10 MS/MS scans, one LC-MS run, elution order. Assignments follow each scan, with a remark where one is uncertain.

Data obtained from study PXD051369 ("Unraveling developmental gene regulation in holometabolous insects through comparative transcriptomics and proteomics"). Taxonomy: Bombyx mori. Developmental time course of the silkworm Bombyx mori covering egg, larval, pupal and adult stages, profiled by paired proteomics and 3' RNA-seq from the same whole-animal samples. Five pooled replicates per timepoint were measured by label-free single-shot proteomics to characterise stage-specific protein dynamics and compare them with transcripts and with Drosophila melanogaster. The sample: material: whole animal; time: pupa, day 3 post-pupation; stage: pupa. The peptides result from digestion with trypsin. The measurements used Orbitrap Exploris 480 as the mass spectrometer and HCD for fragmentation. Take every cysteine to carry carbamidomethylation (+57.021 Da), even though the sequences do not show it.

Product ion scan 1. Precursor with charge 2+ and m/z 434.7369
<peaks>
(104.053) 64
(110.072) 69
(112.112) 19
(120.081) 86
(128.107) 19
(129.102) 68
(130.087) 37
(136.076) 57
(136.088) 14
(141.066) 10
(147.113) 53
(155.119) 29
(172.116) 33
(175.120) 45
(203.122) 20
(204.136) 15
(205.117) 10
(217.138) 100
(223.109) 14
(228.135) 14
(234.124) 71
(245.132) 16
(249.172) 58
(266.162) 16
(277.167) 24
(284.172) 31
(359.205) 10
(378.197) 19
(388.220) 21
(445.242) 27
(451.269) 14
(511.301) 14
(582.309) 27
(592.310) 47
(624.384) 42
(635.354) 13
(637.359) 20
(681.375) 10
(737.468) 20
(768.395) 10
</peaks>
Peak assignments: [(147.11, "y1+ +K"), (204.14, "y2+ +G"), (388.22, "y4+ +PS"), (445.24, "y5+ +G"), (592.31, "y6+ +F"), (277.17, "b2+ +(+26)-IH"), (129.10, "y1-H2O+"), (130.09, "y1-NH3+"), (112.11, "a1+"), (249.17, "a2+"), (110.07, "immonium H"), (120.08, "immonium F")]
Sequence: (+26)-IHFGPSGK (confidence 65%) / something else (confidence 35%)

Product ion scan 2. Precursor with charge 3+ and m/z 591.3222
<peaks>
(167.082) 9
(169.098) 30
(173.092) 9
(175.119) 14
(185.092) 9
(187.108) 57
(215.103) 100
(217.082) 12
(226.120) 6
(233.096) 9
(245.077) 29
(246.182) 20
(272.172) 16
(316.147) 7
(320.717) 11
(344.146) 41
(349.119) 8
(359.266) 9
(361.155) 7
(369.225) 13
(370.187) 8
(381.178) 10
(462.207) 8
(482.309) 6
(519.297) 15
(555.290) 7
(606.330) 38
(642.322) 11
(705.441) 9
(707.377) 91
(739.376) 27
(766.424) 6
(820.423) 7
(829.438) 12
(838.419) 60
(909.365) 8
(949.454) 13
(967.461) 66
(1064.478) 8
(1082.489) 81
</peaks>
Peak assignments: [(175.12, "y1+ +R"), (272.17, "y2+ +P"), (555.29, "y5+ +GPE"), (642.32, "y6+ +S"), (739.38, "y7+ +P"), (370.19, "y7++"), (829.44, "y15++"), (705.44, "b6+")]
Sequence: LPLRPQPETPSGPEPR as its M+1 isotope (confidence 90%)
Formula: C78H127N23O24; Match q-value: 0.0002

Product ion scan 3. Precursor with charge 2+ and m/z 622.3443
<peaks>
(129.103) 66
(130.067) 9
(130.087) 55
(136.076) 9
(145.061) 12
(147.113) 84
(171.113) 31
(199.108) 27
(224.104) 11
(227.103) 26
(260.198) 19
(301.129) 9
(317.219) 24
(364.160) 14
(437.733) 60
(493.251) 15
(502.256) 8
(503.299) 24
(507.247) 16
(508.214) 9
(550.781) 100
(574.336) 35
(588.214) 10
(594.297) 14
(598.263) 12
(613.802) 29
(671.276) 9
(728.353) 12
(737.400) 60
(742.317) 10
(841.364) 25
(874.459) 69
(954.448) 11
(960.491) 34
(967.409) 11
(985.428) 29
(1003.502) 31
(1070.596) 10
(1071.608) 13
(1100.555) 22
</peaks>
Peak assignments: [(147.11, "y1+ +K"), (260.20, "y2+ +I"), (960.49, "y8+"), (129.10, "y1-H2O+"), (130.09, "y1-NH3+")]
Sequence: (ac)-LKDEEVDIIK (confidence 40%) / something else (confidence 60%)

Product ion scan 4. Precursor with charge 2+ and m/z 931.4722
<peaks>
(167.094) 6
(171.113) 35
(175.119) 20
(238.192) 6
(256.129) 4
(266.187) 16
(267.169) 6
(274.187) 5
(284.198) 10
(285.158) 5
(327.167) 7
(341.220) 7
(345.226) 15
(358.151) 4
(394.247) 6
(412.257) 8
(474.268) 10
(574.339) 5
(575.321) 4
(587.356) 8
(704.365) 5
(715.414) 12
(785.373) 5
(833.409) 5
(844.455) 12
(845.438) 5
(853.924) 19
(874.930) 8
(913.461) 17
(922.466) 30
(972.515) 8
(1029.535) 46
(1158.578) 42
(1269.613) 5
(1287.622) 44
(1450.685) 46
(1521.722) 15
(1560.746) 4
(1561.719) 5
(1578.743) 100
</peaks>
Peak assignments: [(175.12, "y1+ +R"), (274.19, "y2+ +V"), (345.23, "y3+ +A"), (474.27, "y4+ +E"), (587.36, "y5+ +L"), (715.41, "y6+ +Q"), (844.46, "y7+ +E"), (972.52, "y8+ +Q"), (1029.54, "y9+ +G"), (1158.58, "y10+ +E"), (1287.62, "y11+ +E"), (1450.69, "y12+ +Y"), (1521.72, "y13+ +A"), (1578.74, "y14+ +G"), (853.92, "y15++ +K"), (284.20, "b2+ +(ac)-LK"), (341.22, "b3+ +G"), (412.26, "b4+ +A"), (575.32, "b5+ +Y"), (704.37, "b6+ +E"), (833.41, "b7+ +E"), (1269.61, "y11-H2O+"), (1560.75, "y14-H2O+"), (1561.72, "y14-NH3+"), (266.19, "b2-H2O+"), (267.17, "b2-NH3+"), (394.25, "b4-H2O+"), (922.47, "precursor-H2O++"), (171.11, "AV internal")]
Sequence: (ac)-LKGAYEEGQEQLEAVR (confidence 90%)
Formula: C80H128N22O29; Error: +4.3 ppm; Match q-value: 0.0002

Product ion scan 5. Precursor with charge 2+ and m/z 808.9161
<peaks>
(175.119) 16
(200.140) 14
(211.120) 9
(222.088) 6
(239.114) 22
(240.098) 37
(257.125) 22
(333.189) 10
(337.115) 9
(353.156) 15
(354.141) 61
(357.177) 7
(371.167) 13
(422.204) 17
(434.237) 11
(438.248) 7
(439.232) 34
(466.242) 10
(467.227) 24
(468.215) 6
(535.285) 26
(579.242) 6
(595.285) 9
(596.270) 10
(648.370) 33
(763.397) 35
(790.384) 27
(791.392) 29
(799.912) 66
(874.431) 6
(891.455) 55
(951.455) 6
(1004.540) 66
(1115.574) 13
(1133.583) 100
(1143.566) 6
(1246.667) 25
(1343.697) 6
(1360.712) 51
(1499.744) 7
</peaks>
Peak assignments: [(175.12, "y1+ +R"), (333.19, "y3+ +GT"), (434.24, "y4+ +T"), (535.29, "y5+ +T"), (648.37, "y6+ +I"), (763.40, "y7+ +D"), (891.46, "y8+ +Q"), (1004.54, "y9+ +L"), (1133.58, "y10+ +E"), (1246.67, "y11+ +I"), (1360.71, "y12+ +N"), (257.13, "b2+ +QQ"), (371.17, "b3+ +N"), (874.43, "y8-NH3+"), (1115.57, "y10-H2O+"), (239.11, "b2-H2O+"), (240.10, "b2-NH3+"), (353.16, "b3-H2O+"), (354.14, "b3-NH3+"), (466.24, "b4-H2O+"), (467.23, "b4-NH3+"), (595.29, "b5-H2O+"), (596.27, "b5-NH3+"), (951.46, "b8-H2O+"), (799.91, "precursor-H2O++"), (357.18, "NIE internal")]
Sequence: QQNIELQDITTGTR (confidence 75%) / something else (confidence 25%)

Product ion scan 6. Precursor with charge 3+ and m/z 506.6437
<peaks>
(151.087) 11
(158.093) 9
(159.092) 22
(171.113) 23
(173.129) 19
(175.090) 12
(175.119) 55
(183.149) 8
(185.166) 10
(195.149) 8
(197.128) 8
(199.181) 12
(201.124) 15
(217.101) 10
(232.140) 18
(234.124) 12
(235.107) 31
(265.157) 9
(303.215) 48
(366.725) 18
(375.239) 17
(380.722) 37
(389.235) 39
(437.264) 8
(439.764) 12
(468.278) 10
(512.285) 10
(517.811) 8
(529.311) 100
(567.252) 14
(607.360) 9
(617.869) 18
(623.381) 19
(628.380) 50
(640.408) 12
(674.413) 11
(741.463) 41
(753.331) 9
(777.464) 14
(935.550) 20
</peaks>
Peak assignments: [(175.12, "y1+ +R"), (303.22, "y2+ +K"), (529.31, "y4+ +PE"), (265.16, "y4++"), (628.38, "y5+ +V"), (741.46, "y6+ +L"), (439.76, "y7++ +H"), (935.55, "y8+ +G"), (468.28, "y8++"), (517.81, "y9++ +V"), (617.87, "y11++ +SI"), (674.41, "y12++ +L"), (171.11, "b1+ +(ac)-K"), (640.41, "b6+"), (777.46, "b7+ +H"), (389.24, "b7++"), (158.09, "y1-NH3+"), (512.29, "y4-NH3+"), (623.38, "b6-NH3+"), (380.72, "b7-NH3++"), (437.26, "b8-NH3++"), (173.13, "LS-CO internal"), (197.13, "VP internal"), (201.12, "LS internal")]
Sequence: (ac)-KLSIVGHLVPEKR (confidence 90%)
Formula: C69H120N20O18; Error: +0.2 ppm; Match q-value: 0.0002

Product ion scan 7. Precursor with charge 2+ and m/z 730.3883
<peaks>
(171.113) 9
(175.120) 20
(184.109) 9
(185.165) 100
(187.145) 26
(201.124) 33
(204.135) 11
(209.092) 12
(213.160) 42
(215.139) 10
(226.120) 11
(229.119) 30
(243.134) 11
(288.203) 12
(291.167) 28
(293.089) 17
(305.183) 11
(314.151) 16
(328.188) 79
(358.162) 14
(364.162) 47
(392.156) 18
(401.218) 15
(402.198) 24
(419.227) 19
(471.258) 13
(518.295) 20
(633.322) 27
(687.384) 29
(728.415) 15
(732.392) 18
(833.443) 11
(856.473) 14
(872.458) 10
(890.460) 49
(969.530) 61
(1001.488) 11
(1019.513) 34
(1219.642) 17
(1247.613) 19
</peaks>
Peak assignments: [(175.12, "y1+ +R"), (890.46, "y7+"), (1247.61, "y10+ +DLE"), (213.16, "b2+ +VI"), (328.19, "b3+ +D"), (872.46, "y7-H2O+"), (1001.49, "y8-H2O+"), (185.17, "a2+"), (358.16, "DLE internal")]
Sequence: VIDLEQ(deam)LEDTKR (confidence 70%) / something else (confidence 30%)

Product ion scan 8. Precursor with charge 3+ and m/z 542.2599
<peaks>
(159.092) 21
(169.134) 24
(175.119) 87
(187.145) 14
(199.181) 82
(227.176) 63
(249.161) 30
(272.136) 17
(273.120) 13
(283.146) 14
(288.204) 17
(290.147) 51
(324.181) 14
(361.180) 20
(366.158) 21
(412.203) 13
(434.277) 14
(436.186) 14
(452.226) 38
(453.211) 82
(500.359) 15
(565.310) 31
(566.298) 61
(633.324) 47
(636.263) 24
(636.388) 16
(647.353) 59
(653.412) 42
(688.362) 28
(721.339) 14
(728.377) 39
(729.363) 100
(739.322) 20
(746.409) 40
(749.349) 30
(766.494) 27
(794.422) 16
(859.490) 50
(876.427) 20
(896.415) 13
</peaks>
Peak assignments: [(175.12, "y1+ +R"), (290.15, "y2+ +N(deam)"), (453.21, "y3+ +Y"), (566.30, "y4+ +I"), (729.36, "y5+ +Y"), (876.43, "y6+ +F"), (636.26, "b5+"), (749.35, "b6+ +L"), (896.42, "b7+ +F"), (272.14, "y2-H2O+"), (273.12, "y2-NH3+"), (436.19, "y3-NH3+")]
Sequence: YDKDNLFYIYN(deam)R (confidence 99%)
Formula: C76H105N17O23; Error: +0.6 ppm; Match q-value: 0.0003

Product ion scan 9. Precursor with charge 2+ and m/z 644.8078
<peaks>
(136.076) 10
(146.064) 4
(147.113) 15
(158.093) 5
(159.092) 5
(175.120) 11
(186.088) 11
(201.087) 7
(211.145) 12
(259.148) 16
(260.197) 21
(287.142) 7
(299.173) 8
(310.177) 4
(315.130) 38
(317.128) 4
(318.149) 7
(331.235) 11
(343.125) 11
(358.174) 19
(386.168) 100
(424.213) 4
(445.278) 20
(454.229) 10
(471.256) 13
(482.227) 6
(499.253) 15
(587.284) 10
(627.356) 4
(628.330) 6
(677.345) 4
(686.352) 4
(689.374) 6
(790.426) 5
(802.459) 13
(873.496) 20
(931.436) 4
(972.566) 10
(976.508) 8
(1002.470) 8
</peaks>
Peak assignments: [(147.11, "y1+ +K"), (310.18, "y2+ +Y"), (587.28, "y4+ +YN"), (686.35, "y5+ +V"), (931.44, "y7+ +NM"), (1002.47, "y8+ +A"), (287.14, "b2+ +(ac)-LM"), (259.15, "a2+"), (317.13, "MAN internal"), (136.08, "immonium Y")]
Sequence: (ac)-LMANMVYNYK (confidence 75%) / something else (confidence 25%)

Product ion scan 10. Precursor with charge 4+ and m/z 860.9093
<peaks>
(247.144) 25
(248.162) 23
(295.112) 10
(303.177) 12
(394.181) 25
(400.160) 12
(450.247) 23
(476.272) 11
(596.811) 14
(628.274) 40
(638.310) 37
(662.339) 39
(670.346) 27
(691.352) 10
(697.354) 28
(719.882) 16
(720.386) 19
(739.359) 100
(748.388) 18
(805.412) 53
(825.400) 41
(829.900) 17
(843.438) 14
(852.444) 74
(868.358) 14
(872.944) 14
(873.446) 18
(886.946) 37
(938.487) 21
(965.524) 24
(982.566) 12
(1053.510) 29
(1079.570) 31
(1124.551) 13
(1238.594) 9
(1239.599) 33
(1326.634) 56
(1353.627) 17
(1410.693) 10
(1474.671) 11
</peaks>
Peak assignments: [(248.16, "y2+ +TK"), (476.27, "y4+ +EV"), (662.34, "y6+ +GE"), (825.40, "y7+ +Y"), (938.49, "y8+ +L"), (1053.51, "y9+ +D"), (1124.55, "y10+ +A"), (1238.59, "y11+ +N"), (1353.63, "y12+ +D"), (628.27, "b5+"), (1474.67, "b25-NH3++"), (400.16, "DFH internal")]
Sequence: IDFHDPK(ac)AINFVGNYWQDNADLYGEEVTK (confidence 25%) / (ac)-IDFHDPKAINFVGNYWQDNADLYGEEVTK (confidence 10%) / something else (confidence 65%)
These differ only in where the modification sits.